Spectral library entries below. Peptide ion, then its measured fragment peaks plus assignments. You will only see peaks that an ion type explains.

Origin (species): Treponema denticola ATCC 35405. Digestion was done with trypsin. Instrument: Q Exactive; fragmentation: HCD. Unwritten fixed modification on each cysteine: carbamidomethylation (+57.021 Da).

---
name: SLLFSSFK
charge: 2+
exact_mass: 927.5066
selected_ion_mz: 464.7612
mz_values: [728.399, 710.389, 615.314, 597.303, 468.246, 450.236, 381.214, 363.206, 348.192, 330.182, 322.139, 314.207, 304.130, 294.181, 276.170, 261.160, 235.107, 233.165, 227.175, 217.098, 207.113, 201.124, 199.181, 173.129, 147.113, 130.086, 129.102, 120.081]
intensity_values: [14, 1, 17, 2, 19, 2, 11, 2, 3, 3, 3, 1, 11, 16, 3, 9, 4, 13, 1, 3, 5, 21, 4, 100, 18, 10, 29, 42]
label: ["y6", "y6-H2O", "y5", "y5-H2O", "y4", "y4-H2O", "y3", "y3-H2O", "internal LFS", "internal LFS-H2O", "internal FSS", "b3", "internal FSS-H2O", "y2", "y2-H2O", "internal LF", "internal FS", "internal LF-CO", "internal LL", "internal FS-H2O", "internal FS-CO", "b2", "internal LL-CO", "a2", "y1", "y1-NH3", "y1-H2O", "imm. F"]
Posterior probability: 0.99

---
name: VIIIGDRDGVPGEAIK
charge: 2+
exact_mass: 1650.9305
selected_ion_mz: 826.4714
mz_values: [1505.836, 1477.836, 1439.789, 1392.751, 1364.751, 1326.707, 1321.713, 1293.712, 1213.617, 1192.674, 1041.569, 1038.596, 1010.602, 939.527, 882.505, 720.399, 614.352, 468.246, 355.161, 331.234, 326.244, 314.171, 284.124, 260.197, 258.110, 227.175, 213.160, 201.087, 199.181, 185.165, 185.130, 157.134, 155.082, 147.113, 130.086, 129.102]
intensity_values: [14, 35, 23, 58, 32, 22, 61, 28, 31, 9, 8, 96, 82, 25, 16, 11, 57, 13, 67, 26, 33, 24, 49, 31, 10, 24, 100, 7, 25, 80, 8, 9, 19, 95, 60, 73]
label: ["b15", "a15", "y14", "b14", "a14", "y13", "b13", "a13", "y12", "b12", "y10", "b10", "a10", "b9", "b8", "y14^2", "y6", "internal PGEAI", "internal PGEA", "y3", "b3", "internal EAI", "internal PGE", "y2", "internal GEA", "internal II", "b2", "internal EA", "internal II-CO", "a2", "internal AI", "internal AI-CO", "internal PG", "y1", "y1-NH3", "y1-H2O"]
Posterior probability: 0.99

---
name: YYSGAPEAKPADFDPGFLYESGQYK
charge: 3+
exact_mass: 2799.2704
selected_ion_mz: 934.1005
mz_values: [1833.835, 1288.623, 1271.600, 1191.567, 1134.546, 987.479, 874.395, 711.333, 707.342, 693.323, 582.289, 578.300, 546.220, 431.192, 426.237, 421.209, 415.235, 379.162, 334.140, 327.134, 310.176, 308.125, 302.150, 299.140, 298.140, 293.113, 290.114, 284.124, 273.120, 263.103, 251.103, 227.103, 216.098, 200.140, 199.108, 186.088, 169.098, 155.082, 147.113, 145.061, 136.076, 130.086, 129.102, 120.081]
intensity_values: [5, 20, 2, 3, 3, 7, 14, 8, 3, 3, 14, 2, 11, 2, 14, 3, 4, 7, 5, 9, 9, 4, 10, 48, 26, 3, 5, 6, 5, 2, 3, 21, 6, 14, 8, 3, 3, 9, 4, 3, 100, 2, 22, 9]
label: ["y16", "y11", "y11-NH3", "y10", "y9", "y8", "y7", "y6", "internal PGFLYE", "y6-H2O", "y5", "internal PGFLY", "internal PADFD", "internal PADF", "internal PEAK", "y3-NH3", "internal PGFL", "internal YSGA", "internal ADF", "b2", "y2", "internal YSG", "internal PGF", "a2", "internal APE", "internal YE", "internal YSG-H2O", "internal PAD", "internal SGQ", "internal DF", "internal YS", "internal PE", "internal SGA", "internal AK", "internal PE-CO", "internal GQ", "internal AP", "internal PG", "y1", "internal SG", "imm. Y", "y1-NH3", "y1-H2O", "imm. F"]
Posterior probability: 0.99

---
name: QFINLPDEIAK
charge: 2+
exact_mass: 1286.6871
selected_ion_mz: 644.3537
mz_values: [1012.567, 939.459, 899.487, 810.413, 785.441, 672.357, 654.349, 599.318, 598.337, 575.306, 526.251, 485.251, 460.278, 455.214, 442.267, 389.217, 372.191, 371.208, 342.130, 331.234, 276.133, 259.108, 258.124, 248.140, 243.133, 228.134, 218.150, 215.139, 213.087, 211.144, 201.124, 200.140, 185.093, 183.149, 147.113, 130.086, 129.102, 120.081]
intensity_values: [12, 15, 21, 11, 16, 88, 8, 8, 21, 9, 16, 22, 18, 48, 9, 9, 17, 10, 100, 17, 23, 9, 41, 61, 14, 39, 39, 15, 34, 7, 13, 23, 8, 13, 40, 27, 60, 65]
label: ["y9", "b8-H2O", "y8", "b7-H2O", "y7", "y6", "y6-H2O", "b5-NH3", "b5-H2O", "y5", "internal PDEIA", "b4-H2O", "y4", "internal LPDE", "y4-H2O", "b3", "b3-NH3", "b3-H2O", "internal PDE", "y3", "b2", "b2-NH3", "b2-H2O", "a2", "internal EI", "internal IN", "y2", "internal EI-CO", "internal PD", "internal LP", "y2-NH3", "y2-H2O", "internal PD-CO", "internal LP-CO", "y1", "y1-NH3", "y1-H2O", "imm. F"]
Posterior probability: 0.99

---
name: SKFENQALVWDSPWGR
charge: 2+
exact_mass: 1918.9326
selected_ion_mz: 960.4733
mz_values: [1704.810, 1557.749, 1428.703, 1314.663, 1186.602, 1115.565, 1002.479, 903.410, 717.331, 602.306, 515.274, 498.248, 492.246, 363.204, 345.193, 216.134, 175.119, 158.093, 120.081]
intensity_values: [11, 12, 19, 12, 32, 28, 31, 41, 20, 100, 20, 10, 11, 16, 11, 23, 97, 13, 27]
label: ["y14", "y13", "y12", "y11", "y10", "y9", "y8", "y7", "y6", "y5", "y4", "y4-NH3", "b4", "b3", "b3-H2O", "b2", "y1", "y1-NH3", "imm. F"]
Posterior probability: 0.99

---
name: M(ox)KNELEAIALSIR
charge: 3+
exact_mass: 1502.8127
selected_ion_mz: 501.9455
mz_values: [872.526, 832.385, 768.388, 743.479, 672.443, 632.304, 559.357, 519.224, 488.320, 375.236, 358.211, 288.203, 271.177, 175.119, 158.093]
intensity_values: [9, 15, 7, 18, 22, 7, 100, 11, 44, 29, 12, 23, 14, 55, 14]
label: ["y8", "b7", "b7-CH4SO", "y7", "y6", "b5", "y5", "b4", "y4", "y3", "y3-NH3", "y2", "y2-NH3", "y1", "y1-NH3"]
Posterior probability: 0.99